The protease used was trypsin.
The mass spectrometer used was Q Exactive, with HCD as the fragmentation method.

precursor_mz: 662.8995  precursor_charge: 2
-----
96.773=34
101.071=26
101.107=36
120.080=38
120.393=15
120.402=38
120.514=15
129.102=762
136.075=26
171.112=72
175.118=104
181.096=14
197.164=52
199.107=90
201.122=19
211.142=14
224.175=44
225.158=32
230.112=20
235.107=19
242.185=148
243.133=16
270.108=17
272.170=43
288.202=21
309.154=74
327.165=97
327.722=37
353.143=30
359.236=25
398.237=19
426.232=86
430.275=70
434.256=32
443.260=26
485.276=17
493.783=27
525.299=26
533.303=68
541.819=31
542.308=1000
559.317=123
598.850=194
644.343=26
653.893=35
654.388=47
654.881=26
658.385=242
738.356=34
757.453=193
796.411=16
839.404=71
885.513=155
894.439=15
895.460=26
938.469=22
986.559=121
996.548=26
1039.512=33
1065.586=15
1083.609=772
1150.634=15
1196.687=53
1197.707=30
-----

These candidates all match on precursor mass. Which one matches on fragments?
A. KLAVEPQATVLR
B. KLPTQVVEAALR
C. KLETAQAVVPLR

KLPTQVVEAALR, candidate B. Tally of matched b and y ions: 7 for A, 16 for B and 8 for C.

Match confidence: 0.99
Marked peaks: 101.071: Q immonium, 101.107: a1+, 171.112: internal-PT-CO, 175.118: y1+, 181.096: internal-PT-H2O, 199.107: internal-PT, 211.142: internal-LP, 224.175: b2-H2O+, 225.158: b2-NH3+, 230.112: internal-TQ, 242.185: b2+, 288.202: y2+, 309.154: internal-PTQ-H2O, 327.165: internal-PTQ, 359.236: y3+, 426.232: internal-PTQV, 430.275: y4+, 434.256: y8-H2O++, 443.260: y8++, 493.783: y9++, 525.299: internal-PTQVV, 533.303: y10-H2O++, 542.308: y10++, 559.317: y5+, 598.850: y11++, 653.893: precursor-H2O++, 654.388: precursor-NH3++, 658.385: y6+, 757.453: y7+, 885.513: y8+, 986.559: y9+, 1083.609: y10+, 1196.687: y11+